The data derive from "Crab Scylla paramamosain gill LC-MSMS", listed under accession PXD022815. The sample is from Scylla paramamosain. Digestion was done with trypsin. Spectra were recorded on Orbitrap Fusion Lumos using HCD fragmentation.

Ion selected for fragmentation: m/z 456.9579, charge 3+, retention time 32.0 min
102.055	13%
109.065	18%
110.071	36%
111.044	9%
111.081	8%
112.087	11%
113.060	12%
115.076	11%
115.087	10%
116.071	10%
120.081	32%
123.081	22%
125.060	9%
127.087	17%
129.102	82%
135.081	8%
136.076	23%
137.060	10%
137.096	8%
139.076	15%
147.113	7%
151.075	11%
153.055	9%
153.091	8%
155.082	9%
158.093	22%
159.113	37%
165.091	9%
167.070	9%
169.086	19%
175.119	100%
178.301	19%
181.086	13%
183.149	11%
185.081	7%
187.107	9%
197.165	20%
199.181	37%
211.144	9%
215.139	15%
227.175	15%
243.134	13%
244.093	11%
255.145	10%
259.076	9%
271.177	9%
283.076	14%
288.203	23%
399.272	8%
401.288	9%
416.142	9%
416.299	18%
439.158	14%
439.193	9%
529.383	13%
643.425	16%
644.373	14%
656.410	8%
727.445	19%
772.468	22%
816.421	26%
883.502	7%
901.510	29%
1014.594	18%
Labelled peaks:
175.119 y1 +R
288.203 y2 +L
416.299 y3 +K
529.383 y4 +L
643.425 y5 +N
772.468 y6 +E
901.510 y7 +E
1014.594 y8 +L
158.093 y1-NH3
271.177 y2-NH3
399.272 y3-NH3
883.502 y7-H2O
102.055 E immonium
112.087 R-NH3 immonium
Top candidate: KILLEENLKLR
Estimated probability: 99%
Theoretical neutral mass: 1367.8500 Da; Error: +1.3 ppm; Bonds covered: 8 of 10; Protein: Uncharacterized protein (O3P69_014128, A0AAW0SFY0); Position in protein: 300-310; Organism: Scylla paramamosain; Order not fixed by the main ion series: K1-L3